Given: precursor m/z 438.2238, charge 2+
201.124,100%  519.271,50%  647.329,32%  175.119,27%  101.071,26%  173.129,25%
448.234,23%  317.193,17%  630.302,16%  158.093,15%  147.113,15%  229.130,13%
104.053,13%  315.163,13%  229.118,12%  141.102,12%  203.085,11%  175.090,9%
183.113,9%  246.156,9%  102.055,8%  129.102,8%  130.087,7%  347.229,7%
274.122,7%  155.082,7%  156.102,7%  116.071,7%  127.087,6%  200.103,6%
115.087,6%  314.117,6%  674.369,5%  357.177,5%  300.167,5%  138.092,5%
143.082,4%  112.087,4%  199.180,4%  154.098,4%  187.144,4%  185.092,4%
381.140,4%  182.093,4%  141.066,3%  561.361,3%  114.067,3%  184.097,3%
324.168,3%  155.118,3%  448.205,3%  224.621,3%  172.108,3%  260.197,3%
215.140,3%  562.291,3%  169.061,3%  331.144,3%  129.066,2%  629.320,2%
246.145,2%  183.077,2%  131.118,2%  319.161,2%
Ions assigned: 175.119 y1 +R | 246.156 y2 +A | 317.193 y3 +A | 448.234 y4 +M | 224.621 y4^2+ | 519.271 y5 +A | 647.329 y6 +Q | 324.168 y6^2+ | 229.118 b2 +DL | 357.177 b3 +Q | 158.093 y1-NH3 | 229.130 y2-NH3 | 300.167 y3-NH3 | 201.124 a2 | 115.087 AA-CO internal | 143.082 AA internal | 172.108 QA-CO internal | 175.090 AM-CO internal | 200.103 QA internal | 203.085 AM internal | 274.122 AMA internal | 331.144 QAM internal | 101.071 immonium Q | 104.053 immonium M | 112.087 immonium R-NH3
Call: DLQAMAAR
Probability: 0.99
Modified residues: none; Monoisotopic mass: 874.4331 Da; Mass error: -0.0 ppm; Matched intensity: 64%; Bond coverage: 6 of 7; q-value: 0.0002; Stretches of unproven order: D1-L2

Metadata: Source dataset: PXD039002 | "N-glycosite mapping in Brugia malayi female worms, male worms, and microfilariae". Sample origin: Brugia malayi. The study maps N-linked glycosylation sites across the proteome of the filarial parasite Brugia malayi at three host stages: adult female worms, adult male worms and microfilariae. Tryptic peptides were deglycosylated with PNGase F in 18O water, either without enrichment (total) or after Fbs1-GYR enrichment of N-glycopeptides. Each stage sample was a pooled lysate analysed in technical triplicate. The sample: material: whole worms; time: adult male; treatment: PNGase F deglycosylation in 18O water; extract: total tryptic peptides (no enrichment). Enzymatic digestion was performed using trypsin. Data acquired on Q Exactive.